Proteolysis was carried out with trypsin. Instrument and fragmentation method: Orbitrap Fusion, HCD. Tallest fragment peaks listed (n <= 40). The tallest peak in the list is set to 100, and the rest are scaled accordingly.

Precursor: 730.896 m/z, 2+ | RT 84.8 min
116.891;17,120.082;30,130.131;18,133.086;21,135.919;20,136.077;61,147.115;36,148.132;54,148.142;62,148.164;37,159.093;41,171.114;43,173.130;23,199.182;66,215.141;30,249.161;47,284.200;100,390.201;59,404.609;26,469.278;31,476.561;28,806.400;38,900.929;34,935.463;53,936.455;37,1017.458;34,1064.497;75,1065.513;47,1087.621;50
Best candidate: GLLLEEMTAINEK, 99%
Modified residues: none | Cleavages seen: 7 of 12 | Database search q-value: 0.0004 | Stretches of unproven order: G1-L2, M7-I10, N11-E12
Annotated peaks: 147.115 = y1 | 171.114 = b2 | 284.200 = b3 | 390.201 = y3 | 806.400 = y7 | 935.463 = y8 | 1064.497 = y9